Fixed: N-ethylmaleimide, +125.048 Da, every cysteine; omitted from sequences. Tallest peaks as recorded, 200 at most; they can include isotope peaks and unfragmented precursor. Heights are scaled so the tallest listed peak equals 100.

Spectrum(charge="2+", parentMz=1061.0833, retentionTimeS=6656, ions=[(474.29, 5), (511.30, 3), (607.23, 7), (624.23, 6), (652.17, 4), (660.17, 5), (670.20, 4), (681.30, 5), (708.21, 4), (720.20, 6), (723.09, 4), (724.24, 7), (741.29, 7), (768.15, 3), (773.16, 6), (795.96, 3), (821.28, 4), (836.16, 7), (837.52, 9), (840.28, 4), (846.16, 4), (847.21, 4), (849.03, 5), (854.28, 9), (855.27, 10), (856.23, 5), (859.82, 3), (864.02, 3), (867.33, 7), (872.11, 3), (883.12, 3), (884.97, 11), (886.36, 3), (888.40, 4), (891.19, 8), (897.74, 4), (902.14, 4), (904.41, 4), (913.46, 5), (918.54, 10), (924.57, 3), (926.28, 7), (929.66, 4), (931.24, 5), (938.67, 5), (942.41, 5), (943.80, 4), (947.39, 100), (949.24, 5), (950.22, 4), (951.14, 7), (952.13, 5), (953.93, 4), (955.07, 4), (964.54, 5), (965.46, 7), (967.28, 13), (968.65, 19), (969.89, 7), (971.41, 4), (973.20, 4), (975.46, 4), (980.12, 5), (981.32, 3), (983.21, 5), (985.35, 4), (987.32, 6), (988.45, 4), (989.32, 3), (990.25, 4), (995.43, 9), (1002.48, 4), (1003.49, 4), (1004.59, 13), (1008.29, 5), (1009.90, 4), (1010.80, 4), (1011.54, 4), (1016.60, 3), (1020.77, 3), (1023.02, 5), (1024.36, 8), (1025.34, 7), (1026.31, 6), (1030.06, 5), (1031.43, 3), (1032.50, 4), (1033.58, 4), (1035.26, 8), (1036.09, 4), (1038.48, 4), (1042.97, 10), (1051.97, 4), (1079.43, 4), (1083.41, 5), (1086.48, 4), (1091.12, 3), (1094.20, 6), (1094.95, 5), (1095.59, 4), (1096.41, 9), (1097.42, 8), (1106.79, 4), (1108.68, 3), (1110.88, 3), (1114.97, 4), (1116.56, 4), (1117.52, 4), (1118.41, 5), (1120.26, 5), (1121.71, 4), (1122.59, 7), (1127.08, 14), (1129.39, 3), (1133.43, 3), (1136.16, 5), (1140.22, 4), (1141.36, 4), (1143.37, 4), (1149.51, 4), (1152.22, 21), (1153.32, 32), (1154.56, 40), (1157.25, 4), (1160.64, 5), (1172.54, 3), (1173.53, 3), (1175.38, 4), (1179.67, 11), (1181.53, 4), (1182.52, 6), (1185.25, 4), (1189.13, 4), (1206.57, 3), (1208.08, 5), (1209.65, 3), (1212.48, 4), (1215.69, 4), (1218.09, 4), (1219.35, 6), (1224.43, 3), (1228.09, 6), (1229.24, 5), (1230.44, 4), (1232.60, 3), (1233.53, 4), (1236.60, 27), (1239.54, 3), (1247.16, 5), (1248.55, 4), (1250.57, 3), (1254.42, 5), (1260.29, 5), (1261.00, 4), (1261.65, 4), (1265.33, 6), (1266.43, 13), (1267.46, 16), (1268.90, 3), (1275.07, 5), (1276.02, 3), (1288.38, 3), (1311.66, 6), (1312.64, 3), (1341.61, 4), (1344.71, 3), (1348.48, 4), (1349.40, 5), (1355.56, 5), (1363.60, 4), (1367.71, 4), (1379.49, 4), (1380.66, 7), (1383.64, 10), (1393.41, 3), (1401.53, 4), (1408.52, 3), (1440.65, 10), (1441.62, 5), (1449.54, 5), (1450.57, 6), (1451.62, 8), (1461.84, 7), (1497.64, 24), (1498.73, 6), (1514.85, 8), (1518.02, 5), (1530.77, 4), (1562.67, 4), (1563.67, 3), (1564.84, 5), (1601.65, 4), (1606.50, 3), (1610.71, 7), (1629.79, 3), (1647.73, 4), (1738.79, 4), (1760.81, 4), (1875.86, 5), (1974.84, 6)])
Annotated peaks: 474.29 -> y4, 888.40 -> y8, 1122.59 -> y10, 1179.67 -> y11, 1236.60 -> y12, 1383.64 -> y13, 1440.65 -> y14, 1497.64 -> y15, 1004.59 -> y21++, 511.30 -> b6, 681.30 -> b8, 942.41 -> b11, 1086.48 -> b13, 1233.53 -> b14, 1647.73 -> b18, 1760.81 -> b19, 1875.86 -> b20, 995.43 -> y21-H2O++, 1530.77 -> b17-H2O, 1629.79 -> b18-H2O, 1441.62 -> y14 M+1, 1498.73 -> y15 M+1
Candidates, best first:
1. LGVLGALGGFGGSFDLSVLDVK, probability 0.99
Modified residues: none; Formula: C98H157N23O29; Error: +0.1 ppm; Backbone bonds with an ion: 13 of 21; Neutral mass: 2120.152 Da; Order taken from the database: G2-A6, D15-V18, V21-K22

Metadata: The peptides result from digestion with trypsin. The peptide ions were fragmented by CID; the mass spectrometer was Orbitrap Fusion Lumos. Fragment m/z values are accurate only to about 0.5.